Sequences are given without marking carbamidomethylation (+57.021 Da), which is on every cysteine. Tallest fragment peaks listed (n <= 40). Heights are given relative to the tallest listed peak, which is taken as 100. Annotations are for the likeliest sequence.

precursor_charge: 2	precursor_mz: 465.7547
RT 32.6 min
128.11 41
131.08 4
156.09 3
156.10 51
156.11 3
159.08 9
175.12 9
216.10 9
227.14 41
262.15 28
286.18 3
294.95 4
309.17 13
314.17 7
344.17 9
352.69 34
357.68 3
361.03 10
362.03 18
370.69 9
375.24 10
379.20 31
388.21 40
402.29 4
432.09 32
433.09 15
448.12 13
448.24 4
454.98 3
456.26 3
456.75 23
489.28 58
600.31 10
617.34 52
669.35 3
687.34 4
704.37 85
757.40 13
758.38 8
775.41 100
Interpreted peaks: 175.12 y1, 262.15 y2, 375.24 y3, 489.28 y4, 617.34 y5, 309.17 y5++, 704.37 y6, 352.69 y6++, 775.41 y7, 388.21 y7++, 156.10 b1, 227.14 b2, 314.17 b3, 669.35 b6, 600.31 y5-NH3, 687.34 y6-NH3, 344.17 y6-NH3++, 757.40 y7-H2O, 758.38 y7-NH3, 379.20 y7-H2O++, 128.11 a1, 286.18 a3, 456.75 precursor-H2O++, 131.08 AS-CO internal, 159.08 AS internal, 216.10 SQ internal
Proposed peptides:
* (+42.01)-LASQNISR [confident]
Chemical formula: C38H67N13O14; Precursor error: +1.9 ppm; Protein match: Protein phosphatase 1 regulatory subunit 21 (PPP1R21, Q6ZMI0); Measured neutral mass: 929.495 Da

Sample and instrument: Sample: Homo sapiens. Cleavage enzyme: trypsin. Fragmentation was carried out by HCD.